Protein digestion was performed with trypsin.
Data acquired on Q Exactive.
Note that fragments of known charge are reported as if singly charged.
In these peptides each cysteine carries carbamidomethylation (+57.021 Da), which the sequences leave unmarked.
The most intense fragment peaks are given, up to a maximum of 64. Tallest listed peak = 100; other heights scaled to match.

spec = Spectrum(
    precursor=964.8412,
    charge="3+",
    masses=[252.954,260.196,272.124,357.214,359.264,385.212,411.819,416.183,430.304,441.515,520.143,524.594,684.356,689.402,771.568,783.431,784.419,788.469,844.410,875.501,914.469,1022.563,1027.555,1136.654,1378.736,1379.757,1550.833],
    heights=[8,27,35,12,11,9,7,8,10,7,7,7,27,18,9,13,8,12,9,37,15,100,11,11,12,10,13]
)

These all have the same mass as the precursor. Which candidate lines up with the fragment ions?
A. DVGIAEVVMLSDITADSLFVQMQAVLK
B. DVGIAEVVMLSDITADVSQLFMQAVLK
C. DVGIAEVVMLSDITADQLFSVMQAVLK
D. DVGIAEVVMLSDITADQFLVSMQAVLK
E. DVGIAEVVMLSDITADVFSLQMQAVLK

Option C: DVGIAEVVMLSDITADQLFSVMQAVLK. Matched b and y ion counts: 12 for A, 12 for B, 15 for C, 13 for D and 12 for E.

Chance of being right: 0.99
Peak annotations:
mz,ion
260.196,y2
359.264,y3
430.304,y4
689.402,y6
788.469,y7
875.501,y8
1022.563,y9
1378.736,y12
1550.833,y14
272.124,b3
385.212,b4
684.356,b7
783.431,b8
914.469,b9
1027.555,b10
357.214,a4